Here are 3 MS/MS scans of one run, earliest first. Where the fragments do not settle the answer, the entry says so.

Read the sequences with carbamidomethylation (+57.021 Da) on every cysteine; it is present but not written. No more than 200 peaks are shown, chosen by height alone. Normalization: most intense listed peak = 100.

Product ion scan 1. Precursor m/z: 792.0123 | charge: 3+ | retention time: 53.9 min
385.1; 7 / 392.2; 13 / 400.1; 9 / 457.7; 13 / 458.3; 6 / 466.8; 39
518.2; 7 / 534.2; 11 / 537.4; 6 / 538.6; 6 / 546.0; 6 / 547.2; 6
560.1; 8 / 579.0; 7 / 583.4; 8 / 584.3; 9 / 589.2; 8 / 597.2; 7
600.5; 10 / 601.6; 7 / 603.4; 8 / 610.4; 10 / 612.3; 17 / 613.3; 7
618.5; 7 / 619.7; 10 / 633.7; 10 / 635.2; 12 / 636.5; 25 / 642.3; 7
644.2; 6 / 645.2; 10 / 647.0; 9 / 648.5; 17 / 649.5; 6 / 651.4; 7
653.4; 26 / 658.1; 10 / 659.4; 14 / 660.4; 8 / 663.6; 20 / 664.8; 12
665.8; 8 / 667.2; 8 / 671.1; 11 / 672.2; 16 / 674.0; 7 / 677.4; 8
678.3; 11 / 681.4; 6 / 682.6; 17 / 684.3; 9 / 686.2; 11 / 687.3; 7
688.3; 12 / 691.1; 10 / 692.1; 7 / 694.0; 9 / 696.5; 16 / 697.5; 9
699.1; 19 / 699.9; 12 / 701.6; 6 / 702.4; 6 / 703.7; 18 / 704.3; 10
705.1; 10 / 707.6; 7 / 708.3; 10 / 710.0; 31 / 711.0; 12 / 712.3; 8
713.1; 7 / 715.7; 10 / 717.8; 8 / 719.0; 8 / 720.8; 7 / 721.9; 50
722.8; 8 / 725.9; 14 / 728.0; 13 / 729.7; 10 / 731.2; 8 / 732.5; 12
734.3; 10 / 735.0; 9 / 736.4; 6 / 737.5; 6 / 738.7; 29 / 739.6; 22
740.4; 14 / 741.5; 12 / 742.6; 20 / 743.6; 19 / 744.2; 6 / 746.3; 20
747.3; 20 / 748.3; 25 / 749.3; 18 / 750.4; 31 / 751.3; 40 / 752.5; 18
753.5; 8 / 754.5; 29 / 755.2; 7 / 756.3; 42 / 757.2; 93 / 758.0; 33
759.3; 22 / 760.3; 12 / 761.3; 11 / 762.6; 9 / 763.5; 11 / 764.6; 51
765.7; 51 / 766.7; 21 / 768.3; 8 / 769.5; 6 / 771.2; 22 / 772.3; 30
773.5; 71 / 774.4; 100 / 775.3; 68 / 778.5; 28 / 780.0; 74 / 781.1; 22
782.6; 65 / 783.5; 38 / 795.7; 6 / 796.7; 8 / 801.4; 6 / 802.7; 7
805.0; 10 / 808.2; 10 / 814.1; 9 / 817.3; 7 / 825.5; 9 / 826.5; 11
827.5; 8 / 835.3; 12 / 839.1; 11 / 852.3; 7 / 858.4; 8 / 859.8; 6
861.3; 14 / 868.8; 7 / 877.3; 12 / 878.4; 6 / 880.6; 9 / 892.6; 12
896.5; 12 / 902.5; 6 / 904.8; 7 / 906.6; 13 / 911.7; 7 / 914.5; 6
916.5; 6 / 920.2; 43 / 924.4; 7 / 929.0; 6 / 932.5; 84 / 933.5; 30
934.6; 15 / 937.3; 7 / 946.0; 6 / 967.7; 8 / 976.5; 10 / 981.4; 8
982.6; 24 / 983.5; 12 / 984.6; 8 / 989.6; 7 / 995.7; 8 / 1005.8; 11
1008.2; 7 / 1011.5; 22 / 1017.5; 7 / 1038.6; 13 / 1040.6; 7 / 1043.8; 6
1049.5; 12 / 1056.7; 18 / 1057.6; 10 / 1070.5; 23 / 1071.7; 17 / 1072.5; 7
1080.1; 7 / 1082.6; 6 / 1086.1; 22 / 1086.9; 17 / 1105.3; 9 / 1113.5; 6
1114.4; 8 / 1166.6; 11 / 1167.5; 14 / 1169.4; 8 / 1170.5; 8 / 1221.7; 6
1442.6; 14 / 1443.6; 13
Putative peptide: M[+15.9949]LMDGAIEYEDGTPATEAQMGK [65%] / MLM[+15.9949]DGAIEYEDGTPATEAQMGK [30%]
The site of the modification is ambiguous.
Annotated peaks (top candidate):
534.2 y5
764.6 y7
835.3 y8
932.5 y9
466.8 y9++
603.4 y12++
814.1 y15++
392.2 b3
635.2 b6
748.3 b7
877.3 b8
1040.6 b9
1169.4 b10
1442.6 b13
721.9 b13++
1086.1 b20++
878.4 b8 13C
933.5 y9 13C
1443.6 b13 13C

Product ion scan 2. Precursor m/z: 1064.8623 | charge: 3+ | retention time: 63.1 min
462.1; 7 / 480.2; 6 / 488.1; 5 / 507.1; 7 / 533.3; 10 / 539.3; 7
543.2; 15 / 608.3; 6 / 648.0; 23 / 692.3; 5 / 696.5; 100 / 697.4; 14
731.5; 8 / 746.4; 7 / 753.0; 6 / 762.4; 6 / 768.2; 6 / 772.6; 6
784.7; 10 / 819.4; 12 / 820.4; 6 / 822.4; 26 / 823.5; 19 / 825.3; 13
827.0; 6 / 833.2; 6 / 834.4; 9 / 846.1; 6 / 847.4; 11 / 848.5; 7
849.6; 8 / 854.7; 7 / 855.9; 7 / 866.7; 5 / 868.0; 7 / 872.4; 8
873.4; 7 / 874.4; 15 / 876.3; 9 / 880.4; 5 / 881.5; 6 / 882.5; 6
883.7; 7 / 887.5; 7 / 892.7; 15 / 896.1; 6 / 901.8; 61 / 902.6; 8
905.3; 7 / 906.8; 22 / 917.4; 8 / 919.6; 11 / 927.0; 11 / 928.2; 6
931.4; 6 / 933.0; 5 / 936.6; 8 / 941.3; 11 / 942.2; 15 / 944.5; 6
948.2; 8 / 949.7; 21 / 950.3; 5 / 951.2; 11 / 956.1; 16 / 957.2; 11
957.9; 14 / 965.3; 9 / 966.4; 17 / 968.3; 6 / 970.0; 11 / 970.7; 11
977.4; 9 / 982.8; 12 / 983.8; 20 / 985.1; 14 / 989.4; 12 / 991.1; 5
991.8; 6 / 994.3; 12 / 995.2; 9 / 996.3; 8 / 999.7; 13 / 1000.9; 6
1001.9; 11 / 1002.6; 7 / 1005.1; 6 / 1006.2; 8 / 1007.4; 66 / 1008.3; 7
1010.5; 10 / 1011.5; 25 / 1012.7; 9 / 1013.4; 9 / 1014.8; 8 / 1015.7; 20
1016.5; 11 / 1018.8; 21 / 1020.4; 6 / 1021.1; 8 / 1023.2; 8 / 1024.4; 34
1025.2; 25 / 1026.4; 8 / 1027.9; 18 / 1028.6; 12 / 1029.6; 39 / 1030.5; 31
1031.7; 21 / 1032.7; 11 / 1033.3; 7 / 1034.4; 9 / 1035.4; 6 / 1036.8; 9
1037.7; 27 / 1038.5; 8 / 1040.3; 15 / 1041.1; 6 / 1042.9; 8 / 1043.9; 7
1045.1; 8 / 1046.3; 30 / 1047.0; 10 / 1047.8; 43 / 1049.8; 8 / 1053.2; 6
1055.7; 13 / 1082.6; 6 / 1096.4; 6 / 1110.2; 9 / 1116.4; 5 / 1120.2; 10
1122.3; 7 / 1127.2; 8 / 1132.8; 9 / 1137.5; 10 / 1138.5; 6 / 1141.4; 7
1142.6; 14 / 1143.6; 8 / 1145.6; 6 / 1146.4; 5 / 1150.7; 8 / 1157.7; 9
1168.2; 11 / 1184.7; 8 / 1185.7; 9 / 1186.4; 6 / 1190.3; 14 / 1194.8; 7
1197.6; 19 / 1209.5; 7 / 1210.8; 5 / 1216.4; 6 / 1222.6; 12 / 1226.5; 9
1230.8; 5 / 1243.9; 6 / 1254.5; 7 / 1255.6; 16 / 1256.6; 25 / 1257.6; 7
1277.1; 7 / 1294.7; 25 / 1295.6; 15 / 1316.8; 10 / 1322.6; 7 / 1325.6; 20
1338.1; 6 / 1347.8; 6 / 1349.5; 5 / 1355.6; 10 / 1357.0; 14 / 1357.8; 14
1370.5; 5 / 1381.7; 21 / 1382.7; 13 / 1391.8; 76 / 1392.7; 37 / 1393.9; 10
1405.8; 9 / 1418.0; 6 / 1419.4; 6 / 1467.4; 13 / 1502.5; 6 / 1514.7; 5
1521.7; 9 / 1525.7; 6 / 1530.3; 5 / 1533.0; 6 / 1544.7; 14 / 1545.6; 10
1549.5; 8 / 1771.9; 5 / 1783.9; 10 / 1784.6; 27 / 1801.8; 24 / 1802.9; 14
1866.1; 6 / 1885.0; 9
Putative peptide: [-17.0265]-QPIGTAAQGSEDKDYKEPPPAPLFEPGELK [90%]
Annotated peaks:
543.2 y5
819.4 y7
1029.6 y9
1197.6 y11
1294.7 y12
1391.8 y13
696.5 y13++
825.3 y15++
906.8 y16++
480.2 b5
1381.7 b14
1544.7 b15
1801.8 b17
901.8 b17++
1047.0 b20++
1325.6 b25++
1467.4 b28++
533.3 b6-H2O
1027.9 y18++ or y29+++
820.4 y7 13C
1030.5 y9 13C
1295.6 y12 13C
1382.7 b14 13C
1392.7 y13 13C
1545.6 b15 13C
1802.9 b17 13C

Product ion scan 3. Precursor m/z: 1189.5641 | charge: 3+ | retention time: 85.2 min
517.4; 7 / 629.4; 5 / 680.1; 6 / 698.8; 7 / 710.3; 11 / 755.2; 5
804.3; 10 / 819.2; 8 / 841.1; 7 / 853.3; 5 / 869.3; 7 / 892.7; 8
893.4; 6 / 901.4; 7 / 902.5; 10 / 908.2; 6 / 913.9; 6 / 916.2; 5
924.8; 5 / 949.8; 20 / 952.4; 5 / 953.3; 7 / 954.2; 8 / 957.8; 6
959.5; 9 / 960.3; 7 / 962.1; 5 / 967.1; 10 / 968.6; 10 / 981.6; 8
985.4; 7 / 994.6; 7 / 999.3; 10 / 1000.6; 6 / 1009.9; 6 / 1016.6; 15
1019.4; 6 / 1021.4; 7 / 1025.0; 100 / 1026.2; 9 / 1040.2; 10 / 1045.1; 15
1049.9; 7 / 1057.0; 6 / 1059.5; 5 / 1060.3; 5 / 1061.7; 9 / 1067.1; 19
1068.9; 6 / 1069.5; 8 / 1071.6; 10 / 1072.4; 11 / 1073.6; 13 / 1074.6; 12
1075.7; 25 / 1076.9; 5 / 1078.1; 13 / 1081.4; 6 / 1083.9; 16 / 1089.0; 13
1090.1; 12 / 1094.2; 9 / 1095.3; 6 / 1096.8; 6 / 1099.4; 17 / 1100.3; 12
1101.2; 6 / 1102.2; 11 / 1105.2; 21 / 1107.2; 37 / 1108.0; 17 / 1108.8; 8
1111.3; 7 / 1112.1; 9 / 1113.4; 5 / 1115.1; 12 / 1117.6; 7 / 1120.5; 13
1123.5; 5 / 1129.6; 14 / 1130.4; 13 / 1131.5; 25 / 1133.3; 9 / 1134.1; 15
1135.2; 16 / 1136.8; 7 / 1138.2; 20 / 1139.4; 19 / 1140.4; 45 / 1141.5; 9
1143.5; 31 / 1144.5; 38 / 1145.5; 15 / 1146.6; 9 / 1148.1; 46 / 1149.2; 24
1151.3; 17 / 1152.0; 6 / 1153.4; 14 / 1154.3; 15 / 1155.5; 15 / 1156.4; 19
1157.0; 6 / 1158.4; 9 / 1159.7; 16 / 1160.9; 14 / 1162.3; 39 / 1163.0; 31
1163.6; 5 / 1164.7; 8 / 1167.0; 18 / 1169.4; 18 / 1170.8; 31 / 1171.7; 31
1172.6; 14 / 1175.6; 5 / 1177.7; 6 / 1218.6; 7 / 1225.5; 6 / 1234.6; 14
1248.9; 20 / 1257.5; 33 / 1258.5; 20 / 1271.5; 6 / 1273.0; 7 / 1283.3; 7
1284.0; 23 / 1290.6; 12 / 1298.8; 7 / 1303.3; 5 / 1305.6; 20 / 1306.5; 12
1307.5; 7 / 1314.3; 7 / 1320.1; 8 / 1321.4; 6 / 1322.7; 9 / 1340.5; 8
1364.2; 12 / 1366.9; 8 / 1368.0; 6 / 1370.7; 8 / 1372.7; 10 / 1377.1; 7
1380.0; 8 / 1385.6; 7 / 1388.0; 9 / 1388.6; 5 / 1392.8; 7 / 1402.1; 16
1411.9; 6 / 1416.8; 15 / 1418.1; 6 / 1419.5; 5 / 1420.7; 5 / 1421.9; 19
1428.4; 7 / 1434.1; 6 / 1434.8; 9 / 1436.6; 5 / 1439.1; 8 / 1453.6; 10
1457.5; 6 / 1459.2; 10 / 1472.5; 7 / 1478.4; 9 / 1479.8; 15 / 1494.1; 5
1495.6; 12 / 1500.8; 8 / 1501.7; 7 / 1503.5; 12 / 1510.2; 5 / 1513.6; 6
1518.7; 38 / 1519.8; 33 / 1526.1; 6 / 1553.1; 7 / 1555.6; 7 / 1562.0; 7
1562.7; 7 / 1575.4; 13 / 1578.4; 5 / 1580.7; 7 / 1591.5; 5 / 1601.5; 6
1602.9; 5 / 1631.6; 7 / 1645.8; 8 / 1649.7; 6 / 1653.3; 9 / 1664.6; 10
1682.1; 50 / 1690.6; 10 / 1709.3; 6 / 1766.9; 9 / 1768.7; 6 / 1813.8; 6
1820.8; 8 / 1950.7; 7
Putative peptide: VPDTPFDEVAYANVPTTSYELPDGQTIEVGADR [90%]
Annotated peaks:
517.4 y5
1257.5 y12
1370.7 y13
1025.0 y19++
1131.5 y21++
1167.0 y22++
1248.9 y23++
1284.0 y24++
901.4 b8
1000.6 b9
1071.6 b10
1234.6 b11
1305.6 b12
1419.5 b13
1518.7 b14
1155.5 b21++
1575.4 b29++
1143.5 y11-NH3
1500.8 b14-H2O
1258.5 y12 13C
1306.5 b12 13C
1519.8 b14 13C

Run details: Proteolysis was carried out with trypsin. Method used for fragmentation: CID. Low-resolution MS/MS; allow 0.5 m/z on fragment masses.